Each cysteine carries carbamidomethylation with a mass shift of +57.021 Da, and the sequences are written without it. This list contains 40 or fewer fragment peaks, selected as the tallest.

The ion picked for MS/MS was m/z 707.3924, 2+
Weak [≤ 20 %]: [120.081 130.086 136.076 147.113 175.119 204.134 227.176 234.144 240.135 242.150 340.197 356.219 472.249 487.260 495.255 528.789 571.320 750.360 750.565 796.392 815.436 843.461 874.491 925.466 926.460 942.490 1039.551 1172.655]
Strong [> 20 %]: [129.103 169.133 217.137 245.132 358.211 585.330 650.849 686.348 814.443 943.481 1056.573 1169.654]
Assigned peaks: y1-18 at 129.103, y1-17 at 130.086, y1 at 147.113, y2 at 204.134, a2 at 217.137, internal LL at 227.176, b2 at 245.132, y4-18 at 340.197, internal LLE at 356.219, b3 at 358.211, y5 at 472.249, internal MLLE at 487.260, b9^2 at 528.789, y6 at 571.320, y11^2 at 585.330, y12^2 at 650.849, y7 at 686.348, y8 at 814.443, b7 at 843.461, y9-18 at 925.466, y9-17 at 926.460, y9 at 943.481, b9-17 at 1039.551, b9 at 1056.573, y11 at 1169.654
Ranked matches:
- LMLLEKDVNPGGK, 99%
Calculated monoisotopic mass: 1412.7697 Da | Precursor mass error: +0.4 ppm | Bonds covered: 11 of 12 | Source protein: Serine/arginine repetitive matrix protein 2 (SRRM2, Q9UQ35) | Taxon: Homo sapiens

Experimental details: organism=Homo sapiens. Recorded for this sample: strain: HEK293T; material: cells. Enzyme: trypsin. Ion dissociation was performed by HCD.